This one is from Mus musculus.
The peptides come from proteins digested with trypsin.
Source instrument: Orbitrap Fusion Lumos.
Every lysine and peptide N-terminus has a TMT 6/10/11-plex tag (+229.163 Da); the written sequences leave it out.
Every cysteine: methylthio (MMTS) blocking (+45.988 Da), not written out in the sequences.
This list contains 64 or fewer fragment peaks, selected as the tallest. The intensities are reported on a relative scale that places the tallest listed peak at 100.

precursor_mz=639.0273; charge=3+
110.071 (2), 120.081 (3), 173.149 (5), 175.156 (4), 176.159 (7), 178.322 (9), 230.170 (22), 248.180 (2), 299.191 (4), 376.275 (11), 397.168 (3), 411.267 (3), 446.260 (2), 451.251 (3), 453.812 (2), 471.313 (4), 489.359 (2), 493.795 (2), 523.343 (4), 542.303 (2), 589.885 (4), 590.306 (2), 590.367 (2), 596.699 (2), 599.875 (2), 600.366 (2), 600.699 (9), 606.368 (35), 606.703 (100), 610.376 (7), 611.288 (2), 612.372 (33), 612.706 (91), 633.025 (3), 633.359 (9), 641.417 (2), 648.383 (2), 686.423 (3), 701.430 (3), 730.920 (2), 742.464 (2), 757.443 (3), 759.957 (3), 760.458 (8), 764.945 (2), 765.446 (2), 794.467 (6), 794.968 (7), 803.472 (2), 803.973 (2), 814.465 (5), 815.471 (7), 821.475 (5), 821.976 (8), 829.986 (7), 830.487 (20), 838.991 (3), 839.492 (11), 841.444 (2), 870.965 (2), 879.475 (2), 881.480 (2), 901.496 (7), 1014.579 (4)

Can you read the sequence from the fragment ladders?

The precursor has m/z 639.0273 and charge 3+, which gives a neutral mass of 1914.060 Da.

y series, C-terminal residue first, counted from water plus a proton (19.018):
y1 376.275: +357.257 = K(+229.16)
y2 523.343: +147.068 = F
y3 610.376: +87.033 = S
y4 757.443: +147.067 = F
y5 814.465: +57.022 = G
MH+ exceeds the last y ion by 1100.60, corresponding to an unassigned stretch

b ions in order from the N-terminus, measured from a proton (1.007):
b1 397.168: +396.161 = S(+79.97) with the terminal +229.16
b3 901.496: +504.328 = a gap that could be F + K(+229.16)
b4 1014.579: +113.083 = L/I

From b 1014.579, y 814.465 and the neutral mass: 87.03 = S

Reading, N- to C-terminus: S[+79.9663][504.328]LSGFSFK (unresolved stretches are given as masses). L = Leu or Ile.

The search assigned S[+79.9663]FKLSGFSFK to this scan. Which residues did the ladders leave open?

The gap of 504.328 is FK[+229.1629], calculated 504.326.
Whole peptide: calculated 1914.062 Da, measured 1914.060.

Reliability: confident
Fragment annotation:
  120.081 immonium F
  230.170 tag ion
  376.275 y1
  397.168 b1
  446.260 b2-H3PO4
  451.251 b3²⁺
  523.343 y2
  542.303 b5-H2O²⁺
  606.368 prec-H3PO4³⁺
  610.376 y3
  633.025 prec-H2O³⁺
  686.423 y8²⁺
  757.443 y4
  759.957 y9²⁺
  814.465 y5
  901.496 b3
  1014.579 b4